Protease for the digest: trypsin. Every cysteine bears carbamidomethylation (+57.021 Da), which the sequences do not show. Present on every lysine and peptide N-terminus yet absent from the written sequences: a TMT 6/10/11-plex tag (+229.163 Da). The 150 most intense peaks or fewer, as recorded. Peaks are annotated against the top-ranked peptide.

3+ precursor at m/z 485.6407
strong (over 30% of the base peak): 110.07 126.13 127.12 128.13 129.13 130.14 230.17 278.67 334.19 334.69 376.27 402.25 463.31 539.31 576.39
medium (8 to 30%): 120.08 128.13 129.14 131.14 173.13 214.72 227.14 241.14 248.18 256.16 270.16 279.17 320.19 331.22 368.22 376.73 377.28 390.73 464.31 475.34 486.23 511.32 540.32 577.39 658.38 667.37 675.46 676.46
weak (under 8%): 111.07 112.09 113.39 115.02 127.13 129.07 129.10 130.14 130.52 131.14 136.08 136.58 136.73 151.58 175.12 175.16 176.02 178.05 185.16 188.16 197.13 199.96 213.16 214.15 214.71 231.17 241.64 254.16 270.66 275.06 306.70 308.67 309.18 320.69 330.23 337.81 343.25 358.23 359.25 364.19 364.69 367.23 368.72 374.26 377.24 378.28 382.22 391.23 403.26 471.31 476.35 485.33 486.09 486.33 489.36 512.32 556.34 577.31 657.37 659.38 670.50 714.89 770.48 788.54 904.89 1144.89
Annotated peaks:
| m/z | ion |
|---|---|
| 376.27 | y1 |
| 463.31 | y2 |
| 576.39 | y3 |
| 675.46 | y4 |
| 788.54 | y5 |
| 331.22 | b1 |
| 402.25 | b2 |
| 539.31 | b3 |
| 270.16 | b3++ |
| 667.37 | b4 |
| 334.19 | b4++ |
| 390.73 | b5++ |
| 359.25 | y1-NH3 |
| 382.22 | b5-NH3++ |
| 374.26 | a2 |
| 511.32 | a3 |
| 185.16 | internal LV-CO |
| 213.16 | internal LV |
| 110.07 | imm(H) |
| 230.17 | whole tag |
| 126.13 | reporter ion |
| 127.12 | reporter ion |
| 127.13 | reporter ion |
| 128.13 | reporter ion |
| 128.13 | reporter ion |
| 129.13 | reporter ion |
| 129.14 | reporter ion |
| 130.14 | reporter ion |
| 130.14 | reporter ion |
| 131.14 | reporter ion |
| 131.14 | reporter ion |
| 111.07 | imm(H) isotope |
| 231.17 | whole tag isotope |
| 270.66 | b3++ isotope |
| 334.69 | b4++ isotope |
| 377.28 | y1 isotope |
| 378.28 | y1 2nd isotope |
| 391.23 | b5++ isotope |
| 403.26 | b2 isotope |
| 464.31 | y2 isotope |
| 512.32 | a3 isotope |
| 540.32 | b3 isotope |
| 577.39 | y3 isotope |
| 676.46 | y4 isotope |
Leading candidate: TAHQLVLSK
ID confidence: 99%
Matched intensity: 70%
Bonds covered: 8 of 8
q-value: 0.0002
Residues the ladder does not order: none